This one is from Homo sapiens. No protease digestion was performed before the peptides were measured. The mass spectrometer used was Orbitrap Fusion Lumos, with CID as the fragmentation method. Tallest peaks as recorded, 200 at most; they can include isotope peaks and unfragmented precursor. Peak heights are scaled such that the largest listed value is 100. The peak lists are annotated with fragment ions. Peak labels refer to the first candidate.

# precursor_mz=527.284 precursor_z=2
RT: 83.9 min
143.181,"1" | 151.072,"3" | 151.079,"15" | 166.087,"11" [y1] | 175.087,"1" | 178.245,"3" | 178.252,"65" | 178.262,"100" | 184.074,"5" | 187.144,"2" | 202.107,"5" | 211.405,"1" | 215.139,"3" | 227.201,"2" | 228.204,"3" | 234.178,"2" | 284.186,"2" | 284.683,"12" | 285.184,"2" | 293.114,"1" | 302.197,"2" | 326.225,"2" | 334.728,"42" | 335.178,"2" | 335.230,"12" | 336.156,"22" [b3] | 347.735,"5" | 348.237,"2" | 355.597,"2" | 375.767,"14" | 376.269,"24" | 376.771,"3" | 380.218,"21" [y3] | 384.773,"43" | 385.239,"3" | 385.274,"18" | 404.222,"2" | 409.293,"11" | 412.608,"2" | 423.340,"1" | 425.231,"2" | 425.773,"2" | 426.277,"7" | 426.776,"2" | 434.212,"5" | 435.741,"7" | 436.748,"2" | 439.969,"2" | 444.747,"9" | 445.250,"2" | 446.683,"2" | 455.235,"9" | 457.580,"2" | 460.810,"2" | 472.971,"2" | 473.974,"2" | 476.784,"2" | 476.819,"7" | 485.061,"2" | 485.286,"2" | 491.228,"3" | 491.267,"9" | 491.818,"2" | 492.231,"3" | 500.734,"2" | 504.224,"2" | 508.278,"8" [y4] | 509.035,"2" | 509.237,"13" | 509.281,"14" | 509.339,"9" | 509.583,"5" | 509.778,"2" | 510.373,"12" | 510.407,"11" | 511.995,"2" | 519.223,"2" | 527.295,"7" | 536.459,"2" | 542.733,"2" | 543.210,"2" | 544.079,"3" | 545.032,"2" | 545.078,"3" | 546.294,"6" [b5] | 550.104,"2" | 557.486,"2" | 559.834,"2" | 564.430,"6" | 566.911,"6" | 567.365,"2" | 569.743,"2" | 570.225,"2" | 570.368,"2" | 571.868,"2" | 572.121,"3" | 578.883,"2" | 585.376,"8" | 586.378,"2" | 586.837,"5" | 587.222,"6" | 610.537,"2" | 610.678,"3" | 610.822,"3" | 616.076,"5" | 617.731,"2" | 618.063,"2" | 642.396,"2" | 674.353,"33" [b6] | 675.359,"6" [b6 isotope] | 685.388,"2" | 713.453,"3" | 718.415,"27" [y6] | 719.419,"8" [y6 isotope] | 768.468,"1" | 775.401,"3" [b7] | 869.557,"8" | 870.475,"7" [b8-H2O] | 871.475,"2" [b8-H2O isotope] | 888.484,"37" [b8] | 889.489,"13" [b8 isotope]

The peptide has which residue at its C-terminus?
The residue is phenylalanine (F).

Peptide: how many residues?
9 residues.

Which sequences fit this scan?
YATPLQTLF - firm, 99%

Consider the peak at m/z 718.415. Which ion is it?
Peak at m/z 718.415, assigned y6: the last 6 residues (PLQTLF), charge 1+.

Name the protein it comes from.
Stimulator of interferon genes protein (STING1, Q86WV6), residues 261 to 269.

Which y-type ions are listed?
y1, y3, y4 and y6.

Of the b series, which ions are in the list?
b3, b5, b6, b7 and b8.